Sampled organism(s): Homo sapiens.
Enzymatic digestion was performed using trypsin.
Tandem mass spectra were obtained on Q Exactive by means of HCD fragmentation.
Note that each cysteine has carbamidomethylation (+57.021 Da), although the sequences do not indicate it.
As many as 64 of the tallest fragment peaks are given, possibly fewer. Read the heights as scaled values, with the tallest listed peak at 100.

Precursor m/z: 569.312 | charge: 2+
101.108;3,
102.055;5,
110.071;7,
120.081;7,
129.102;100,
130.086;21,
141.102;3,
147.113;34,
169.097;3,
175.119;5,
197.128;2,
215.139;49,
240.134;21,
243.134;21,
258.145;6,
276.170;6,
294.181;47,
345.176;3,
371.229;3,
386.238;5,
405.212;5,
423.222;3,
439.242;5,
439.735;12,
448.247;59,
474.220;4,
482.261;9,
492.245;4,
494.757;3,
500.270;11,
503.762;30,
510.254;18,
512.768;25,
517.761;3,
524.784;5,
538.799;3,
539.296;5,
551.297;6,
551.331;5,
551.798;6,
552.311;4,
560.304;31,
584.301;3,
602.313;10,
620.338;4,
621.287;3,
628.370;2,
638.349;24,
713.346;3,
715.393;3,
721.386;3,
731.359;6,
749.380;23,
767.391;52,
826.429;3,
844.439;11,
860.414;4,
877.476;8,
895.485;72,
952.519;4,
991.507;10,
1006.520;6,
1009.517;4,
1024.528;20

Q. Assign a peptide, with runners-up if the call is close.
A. LEKEKSEFK
Match probability: 99%

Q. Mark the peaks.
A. 129.102 = y1-H2O | 895.485 = y7 | 448.247 = y7++ | 767.391 = y6 | 215.139 = a2 | 294.181 = y2 | 147.113 = y1 | 560.304 = parent-H2O++ | 503.762 = y8-H2O++ | 512.768 = y8++ | 638.349 = y5 | 749.380 = y6-H2O | 130.086 = y1-NH3 | 240.134 = internal EK-H2O | 243.134 = b2 | 1024.528 = y8 | 510.254 = y4 | 439.735 = y7-NH3++ | 844.439 = b7 | 500.270 = b4 | 991.507 = b8 | 482.261 = b4-H2O | 877.476 = y7-H2O | 120.081 = F immonium | 258.145 = internal EK | 1006.520 = y8-H2O | 276.170 = y2-H2O | 102.055 = E immonium | 405.212 = y3-H2O | 386.238 = internal KEK | 439.242 = y7-H2O++ | 620.338 = y5-H2O | 474.220 = internal EKSE | 492.245 = y4-H2O | 371.229 = b3 | 826.429 = b7-H2O | 345.176 = internal EKS | 715.393 = b6 | 101.108 = K immonium | 423.222 = y3 | 628.370 = b5

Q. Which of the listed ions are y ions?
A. y1, y2, y3, y4, y5, y6, y7 and y8.